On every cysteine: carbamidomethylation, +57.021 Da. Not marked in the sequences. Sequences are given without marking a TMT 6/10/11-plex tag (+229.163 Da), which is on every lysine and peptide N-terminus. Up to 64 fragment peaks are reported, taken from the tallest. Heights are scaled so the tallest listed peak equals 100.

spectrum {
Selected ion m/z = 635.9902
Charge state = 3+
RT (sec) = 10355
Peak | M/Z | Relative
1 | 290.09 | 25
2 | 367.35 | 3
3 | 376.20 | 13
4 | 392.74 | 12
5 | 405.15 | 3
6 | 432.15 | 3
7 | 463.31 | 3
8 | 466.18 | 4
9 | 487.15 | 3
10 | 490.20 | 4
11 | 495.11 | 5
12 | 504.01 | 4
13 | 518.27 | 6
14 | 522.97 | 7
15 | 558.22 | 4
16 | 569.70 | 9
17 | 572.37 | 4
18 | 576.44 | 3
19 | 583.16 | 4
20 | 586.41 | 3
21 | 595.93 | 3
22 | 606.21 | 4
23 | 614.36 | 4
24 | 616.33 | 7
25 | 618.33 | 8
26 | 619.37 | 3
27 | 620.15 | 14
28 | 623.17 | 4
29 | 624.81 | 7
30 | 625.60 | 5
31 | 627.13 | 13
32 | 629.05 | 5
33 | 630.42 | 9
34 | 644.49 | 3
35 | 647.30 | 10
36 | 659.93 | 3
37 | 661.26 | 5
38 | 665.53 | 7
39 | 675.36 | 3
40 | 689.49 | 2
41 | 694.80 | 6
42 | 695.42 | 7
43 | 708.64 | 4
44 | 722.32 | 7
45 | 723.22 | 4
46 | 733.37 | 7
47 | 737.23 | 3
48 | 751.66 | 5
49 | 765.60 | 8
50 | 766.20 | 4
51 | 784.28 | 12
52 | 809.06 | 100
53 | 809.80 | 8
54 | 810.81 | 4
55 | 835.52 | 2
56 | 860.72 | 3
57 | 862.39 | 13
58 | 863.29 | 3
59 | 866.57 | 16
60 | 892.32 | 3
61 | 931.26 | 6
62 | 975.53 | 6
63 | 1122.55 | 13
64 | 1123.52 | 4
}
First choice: EGAFVELFHEIDDR
Estimated probability: 99%
Next best: none
Modified residues: only the fixed ones
Formula: C83[13C]4H129N20[15N]O27
Monoisotopic mass: 1904.9471 Da
Explained intensity: 53%
Cleavages seen: 10 of 13
Taxon: Homo sapiens
Neutral mass: 1904.949 Da
Stretches of unproven order: E1-A3, F4-V5
Peak assignments: 290.09 = y2, 392.74 = y6(2+), 405.15 = y3, 466.18 = y7(2+), 487.15 = b3, 518.27 = y4, 616.33 = b4-H2O, 630.42 = b9(2+), 647.30 = y5, 694.80 = b10(2+), 733.37 = b5, 784.28 = y6, 809.06 = b12(2+), 862.39 = b6, 863.29 = b6 iso1, 866.57 = b13(2+), 975.53 = b7, 1122.55 = b8, 1123.52 = b8 iso1

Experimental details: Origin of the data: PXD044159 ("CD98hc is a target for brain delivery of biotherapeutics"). The analysed material came from Homo sapiens. Protein cleavage by trypsin. Note that the data were acquired on Orbitrap Fusion with CID fragmentation. Low-resolution MS/MS; allow 0.5 m/z on fragment masses.